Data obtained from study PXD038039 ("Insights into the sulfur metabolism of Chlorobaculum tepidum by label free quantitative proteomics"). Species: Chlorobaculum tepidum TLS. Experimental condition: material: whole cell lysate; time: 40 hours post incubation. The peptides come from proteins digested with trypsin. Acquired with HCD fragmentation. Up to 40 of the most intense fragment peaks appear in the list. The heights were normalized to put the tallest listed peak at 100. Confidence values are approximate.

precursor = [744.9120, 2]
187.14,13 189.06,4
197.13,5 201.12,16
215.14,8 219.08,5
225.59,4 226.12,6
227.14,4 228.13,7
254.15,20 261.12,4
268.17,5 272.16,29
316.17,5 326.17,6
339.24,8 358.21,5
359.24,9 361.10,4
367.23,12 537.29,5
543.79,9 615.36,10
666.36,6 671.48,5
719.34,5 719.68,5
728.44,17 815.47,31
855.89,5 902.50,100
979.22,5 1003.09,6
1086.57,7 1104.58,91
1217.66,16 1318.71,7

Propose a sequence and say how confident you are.
VATLW[Oxidation]SSLQQALR
Certainty: 90%

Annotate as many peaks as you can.
187.14 int TL-CO, 197.13 int TL-H2O, 201.12 int SL, 215.14 int TL, 254.15 b3-H2O, 272.16 b3, 316.17 int LW[Oxidation], 359.24 y3, 367.23 b4-H2O, 543.79 y9-H2O 2+, 615.36 y5, 728.44 y6, 815.47 y7, 902.50 y8, 1086.57 y9-H2O, 1104.58 y9, 1217.66 y10, 1318.71 y11

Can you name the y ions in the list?
y3, y5, y6, y7, y8, y9, y10 and y11.

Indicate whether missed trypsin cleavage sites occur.
The peptide contains none.

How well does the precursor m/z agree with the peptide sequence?
m/z calculated: 744.9121. Resulting error: -0.1 ppm.